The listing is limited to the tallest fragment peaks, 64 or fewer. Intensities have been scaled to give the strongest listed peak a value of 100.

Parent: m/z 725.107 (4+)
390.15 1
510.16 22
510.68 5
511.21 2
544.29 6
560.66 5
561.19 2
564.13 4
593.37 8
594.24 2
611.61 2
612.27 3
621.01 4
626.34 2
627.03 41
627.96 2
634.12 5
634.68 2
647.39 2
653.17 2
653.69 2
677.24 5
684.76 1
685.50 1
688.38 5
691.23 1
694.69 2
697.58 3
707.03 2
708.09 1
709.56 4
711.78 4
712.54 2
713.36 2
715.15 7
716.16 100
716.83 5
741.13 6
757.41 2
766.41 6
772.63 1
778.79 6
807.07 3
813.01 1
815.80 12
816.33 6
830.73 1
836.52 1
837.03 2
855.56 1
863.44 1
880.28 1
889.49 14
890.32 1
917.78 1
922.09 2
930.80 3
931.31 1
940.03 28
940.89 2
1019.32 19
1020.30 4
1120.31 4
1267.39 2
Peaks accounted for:
510.16	y10^2
560.66	y11^2
564.13	y6
627.03	b17^3
677.24	y7
713.36	b6
766.41	b14^2
815.80	b15^2
889.49	b16^2
940.03	b17^2
1019.32	y10
1020.30	y10 isotope
1120.31	y11
Putative peptide: EVKVEKPTADAEAYVFTPNMICAGGEK (firm, 99%)
Monoisotopic mass: 2896.3987 Da
Explained intensity: 42%
Backbone bonds with an ion: 7 of 26
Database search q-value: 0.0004
Source protein: Complement C1s subcomponent (C1S, P09871)
Neutral mass: 2896.399 Da
Residues the ladder does not order: E1-K6, P7-Y14, P18-M20, C22-K27

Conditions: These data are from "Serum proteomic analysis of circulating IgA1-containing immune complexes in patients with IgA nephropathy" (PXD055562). The sample under study is from Homo sapiens. Proteins were proteolysed with trypsin. Tandem mass spectra were obtained on LTQ Orbitrap Velos. Fragment tolerance: 0.5 m/z.